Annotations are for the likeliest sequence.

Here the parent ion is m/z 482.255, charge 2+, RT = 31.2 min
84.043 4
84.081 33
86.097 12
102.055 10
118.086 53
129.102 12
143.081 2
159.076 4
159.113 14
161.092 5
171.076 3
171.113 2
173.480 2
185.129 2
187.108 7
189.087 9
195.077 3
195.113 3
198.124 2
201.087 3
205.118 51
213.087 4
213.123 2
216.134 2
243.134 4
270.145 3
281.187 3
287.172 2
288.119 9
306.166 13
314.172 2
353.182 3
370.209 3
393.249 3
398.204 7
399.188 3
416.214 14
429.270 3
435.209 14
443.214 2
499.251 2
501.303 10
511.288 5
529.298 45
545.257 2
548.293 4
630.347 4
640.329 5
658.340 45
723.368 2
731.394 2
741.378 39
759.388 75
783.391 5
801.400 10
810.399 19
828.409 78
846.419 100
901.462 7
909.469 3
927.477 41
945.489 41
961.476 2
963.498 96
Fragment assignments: 118.09 (y1 +V), 205.12 (y2 +S), 306.17 (y3 +T), 435.21 (y4 +E), 548.29 (y5 +I), 216.13 (b2 +KS), 287.17 (b3 +A), 416.21 (b4 +E), 529.30 (b5 +I), 658.34 (b6 +E), 759.39 (b7 +T), 846.42 (b8 +S), 187.11 (y2-H2O), 198.12 (b2-H2O), 270.15 (b3-NH3), 398.20 (b4-H2O), 399.19 (b4-NH3), 511.29 (b5-H2O), 640.33 (b6-H2O), 741.38 (b7-H2O), 828.41 (b8-H2O), 501.30 (a5), 630.35 (a6), 731.39 (a7), 963.50 (prec), 159.08 (int(SA)), 161.09 (int(TS-CO)), 171.08 (int(TS-H2O)), 189.09 (int(TS)), 201.09 (int(AE)), 243.13 (int(EI)), 288.12 (int(SAE)), 314.17 (int(AEI)), 443.21 (int(AEIE)), 84.04 (E-H2O immonium), 84.08 (K-NH3 immonium), 86.10 (L/I immonium), 102.06 (E immonium)
Match: KSAEIETSV
How sure: 0.99
Modifications: none | Formula: C40H70N10O17 | Matched intensity: 80% | Bonds covered: 7 of 8 | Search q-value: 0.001 | Protein match: PHD finger protein 3 (PHF3, Q92576) | Position in protein: 1536-1544 | Observed mass: 962.495 Da

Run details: The sample was prepared from Homo sapiens. Experimental condition: run type: fraction series; strain: SK-N-MC expressing HLA-A*02:01; material: cells; health: Ewing sarcoma; treatment: untreated; extract: HLA class I peptides (bb7.2 immunoprecipitation); fraction: 1. Keep in mind that nobody digested this sample with a protease before measuring it. MS instrument: Orbitrap Fusion.